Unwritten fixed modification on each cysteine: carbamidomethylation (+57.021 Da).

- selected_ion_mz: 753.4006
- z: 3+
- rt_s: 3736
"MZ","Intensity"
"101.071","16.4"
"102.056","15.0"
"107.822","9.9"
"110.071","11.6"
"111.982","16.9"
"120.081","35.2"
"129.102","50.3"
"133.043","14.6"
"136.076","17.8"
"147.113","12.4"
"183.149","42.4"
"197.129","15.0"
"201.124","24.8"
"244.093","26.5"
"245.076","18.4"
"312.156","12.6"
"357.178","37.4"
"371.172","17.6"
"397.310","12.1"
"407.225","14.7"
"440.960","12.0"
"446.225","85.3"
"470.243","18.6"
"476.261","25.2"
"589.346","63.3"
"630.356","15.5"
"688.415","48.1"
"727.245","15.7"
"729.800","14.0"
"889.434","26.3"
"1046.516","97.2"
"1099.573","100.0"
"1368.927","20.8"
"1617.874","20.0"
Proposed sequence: HGPLALVDENIPICVIAPSDK
Confidence in the match: 90%
Formula: C100H164N26O31S
Calculated mass: 2257.1777 Da
Precursor error: +1.0 ppm
Explained intensity: 55%
Bond coverage: 6 of 20
From protein: Glutamine--fructose-6-phosphate aminotransferase [isomerizing] (glmS, S5ZNS0)
Neutral mass: 2257.180 Da
Residues the ladder does not order: H1-A5, D8-I11, P12-A17, P18-D20
Labelled peaks: 147.113: y1; 446.225: y4; 1099.573: y10; 476.261: b5; 589.346: b6; 688.415: b7; 129.102: y1-H2O; 244.093: internal EN; 245.076: internal DE; 357.178: internal ENI; 371.172: internal PIC; 470.243: internal PICV; 102.056: imm E; 110.071: imm H; 133.043: imm C(cam)

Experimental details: Recorded for this sample: organism: Treponema pedis; material: cell pellet. Protease for the digest: trypsin. The instrument in this experiment was Q Exactive.